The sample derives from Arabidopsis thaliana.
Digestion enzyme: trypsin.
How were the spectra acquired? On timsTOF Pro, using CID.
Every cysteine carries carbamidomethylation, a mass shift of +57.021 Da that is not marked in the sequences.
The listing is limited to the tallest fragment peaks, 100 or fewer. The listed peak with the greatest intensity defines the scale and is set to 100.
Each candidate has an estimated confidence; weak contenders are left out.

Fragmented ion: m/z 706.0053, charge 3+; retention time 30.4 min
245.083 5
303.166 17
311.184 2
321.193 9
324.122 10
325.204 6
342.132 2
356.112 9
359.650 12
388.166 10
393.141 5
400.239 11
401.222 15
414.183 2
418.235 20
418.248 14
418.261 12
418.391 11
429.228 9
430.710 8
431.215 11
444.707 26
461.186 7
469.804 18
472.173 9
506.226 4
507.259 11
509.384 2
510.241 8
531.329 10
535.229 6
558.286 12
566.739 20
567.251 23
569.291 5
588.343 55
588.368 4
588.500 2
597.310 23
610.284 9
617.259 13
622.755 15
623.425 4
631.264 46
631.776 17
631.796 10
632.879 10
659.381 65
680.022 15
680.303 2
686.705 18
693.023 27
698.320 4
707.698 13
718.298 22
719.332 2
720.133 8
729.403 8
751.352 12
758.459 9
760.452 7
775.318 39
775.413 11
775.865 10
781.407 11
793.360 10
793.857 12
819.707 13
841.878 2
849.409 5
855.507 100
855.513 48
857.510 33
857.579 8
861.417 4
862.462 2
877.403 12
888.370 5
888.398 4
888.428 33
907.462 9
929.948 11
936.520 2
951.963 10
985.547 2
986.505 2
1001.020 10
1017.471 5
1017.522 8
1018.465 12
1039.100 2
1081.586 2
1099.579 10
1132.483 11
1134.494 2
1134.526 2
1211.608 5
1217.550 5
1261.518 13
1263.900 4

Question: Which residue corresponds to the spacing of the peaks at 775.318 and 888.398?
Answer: The observed gap, 113.080, agrees with the residue mass of leucine or isoleucine (L/I), 113.084.

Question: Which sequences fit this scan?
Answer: RGTNECGIEDEPVAGLPSSK (0.99)

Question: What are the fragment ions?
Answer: y3-H2O = 303.166; y7-H2O++ = 321.193; int(DEP-H2O) = 324.122; int(DEP) = 342.132; b6++ = 359.650; b7++ = 388.166; y4 = 418.235; b4 = 429.228; b8++ = 444.707; y5 = 531.329; b10++ = 566.739; y6 = 588.343; b11-NH3++ = 622.755; b11++ = 631.264; y7 = 659.381; b6 = 718.298; y8 = 758.459; b7 = 775.318; b15++ = 793.360; b15++ isotope = 793.857; y9 = 855.507; b8 = 888.398; y18++ = 951.963; b9 = 1017.471; y11-H2O = 1081.586; y11 = 1099.579; b10 = 1132.483; y12-NH3 = 1211.608; b11 = 1261.518

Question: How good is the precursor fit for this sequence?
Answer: theoretical_mz=706.0040; error=+1.8 ppm.

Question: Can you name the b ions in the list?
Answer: b4, b6, b7, b8, b9, b10, b11 and b15.

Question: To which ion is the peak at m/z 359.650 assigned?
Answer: The signal at m/z 359.650 corresponds to b6++, namely the first 6 residues (RGTNEC), charge 2+.

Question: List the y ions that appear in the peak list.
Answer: y4, y5, y6, y7, y8, y9, y11 and y18.